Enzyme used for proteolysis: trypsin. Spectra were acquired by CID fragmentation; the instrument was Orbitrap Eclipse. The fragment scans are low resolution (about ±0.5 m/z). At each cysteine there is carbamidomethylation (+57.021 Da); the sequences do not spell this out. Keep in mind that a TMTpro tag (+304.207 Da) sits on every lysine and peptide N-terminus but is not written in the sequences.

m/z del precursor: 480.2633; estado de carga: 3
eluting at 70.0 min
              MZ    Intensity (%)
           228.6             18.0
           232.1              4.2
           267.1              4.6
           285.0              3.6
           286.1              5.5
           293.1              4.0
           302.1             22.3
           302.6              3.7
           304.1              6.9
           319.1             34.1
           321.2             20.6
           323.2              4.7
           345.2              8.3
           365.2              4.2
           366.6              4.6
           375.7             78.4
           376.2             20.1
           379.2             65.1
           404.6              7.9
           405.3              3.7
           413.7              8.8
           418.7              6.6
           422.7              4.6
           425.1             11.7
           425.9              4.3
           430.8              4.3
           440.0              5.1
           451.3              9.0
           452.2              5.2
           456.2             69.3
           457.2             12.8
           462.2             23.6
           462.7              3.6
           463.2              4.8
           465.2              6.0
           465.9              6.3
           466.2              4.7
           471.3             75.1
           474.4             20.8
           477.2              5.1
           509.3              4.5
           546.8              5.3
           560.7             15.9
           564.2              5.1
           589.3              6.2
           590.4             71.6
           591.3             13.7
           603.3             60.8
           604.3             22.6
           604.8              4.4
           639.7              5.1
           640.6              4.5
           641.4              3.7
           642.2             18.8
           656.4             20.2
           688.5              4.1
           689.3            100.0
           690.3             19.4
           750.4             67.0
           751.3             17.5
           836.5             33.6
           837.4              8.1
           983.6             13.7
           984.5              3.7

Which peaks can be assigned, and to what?
232.1 (y2 +GR); 319.1 (y3 +S); 456.2 (y4 +H); 228.6 (y4^2); 603.3 (y5 +F); 750.4 (y6 +F); 375.7 (y6^2); 425.1 (y7^2 +V); 477.2 (b2 +GD); 590.4 (b3 +L); 689.3 (b4 +V); 345.2 (b4^2); 836.5 (b5 +F); 418.7 (b5^2); 983.6 (b6 +F); 560.7 (b7^2 +H); 302.1 (y5^2 or y3-17); 474.4 (precursor-18^3); 457.2 (y4 iso1); 591.3 (b3 iso1); 690.3 (b4 iso1); 751.3 (y6 iso1); 837.4 (b5 iso1); 984.5 (b6 iso1)

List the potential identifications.
1. GDLVFFHSGR [99%]

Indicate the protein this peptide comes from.
Putative NLP/P60 family protein (Putative secreted protein) (KY5_0375, A0A291Q1J0), residues 108 to 117.

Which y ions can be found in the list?
y2, y3, y4, y5, y6 and y7.